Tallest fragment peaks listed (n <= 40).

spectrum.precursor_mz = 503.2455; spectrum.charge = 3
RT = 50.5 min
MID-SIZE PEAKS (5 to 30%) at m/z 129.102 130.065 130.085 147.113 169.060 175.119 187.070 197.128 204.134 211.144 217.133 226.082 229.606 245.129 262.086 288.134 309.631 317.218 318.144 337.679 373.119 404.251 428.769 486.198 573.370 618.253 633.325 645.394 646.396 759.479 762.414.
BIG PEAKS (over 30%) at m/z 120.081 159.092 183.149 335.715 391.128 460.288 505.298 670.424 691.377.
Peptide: C(cam)TELNQAWTSLGK
P(correct): 99%
PTMs: carbamidomethylation on C1 | Calculated monoisotopic mass: 1506.7137 Da | Cleavages seen: 10 of 12 | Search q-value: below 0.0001 | Taxon: Mus musculus | Residues the ladder does not order: C1-T2, L4-N5
Peak identities: 691.377 is y(6) | 159.092 is immonium W | 505.298 is y(5) | 391.128 is b(3) | 204.134 is y(2) | 404.251 is y(4) | 762.414 is y(7) | 129.102 is y(1)-H2O | 618.253 is b(5) | 147.113 is y(1) | 317.218 is y(3) | 373.119 is b(3)-H2O | 262.086 is b(2) | 486.198 is b(4)-H2O | 130.085 is y(1)-NH3 | 337.679 is y(6)-NH3++

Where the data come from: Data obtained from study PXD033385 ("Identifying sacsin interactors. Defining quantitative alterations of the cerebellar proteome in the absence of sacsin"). The study's record names Homo sapiens and Mus musculus. The sample: strain: C57BL/6; material: cerebellum; genotype: Sacs knockout; extract: whole tissue lysate (8 M urea); method: Orbitrap Exploris 480. The peptides result from digestion with trypsin. Fragmented using HCD.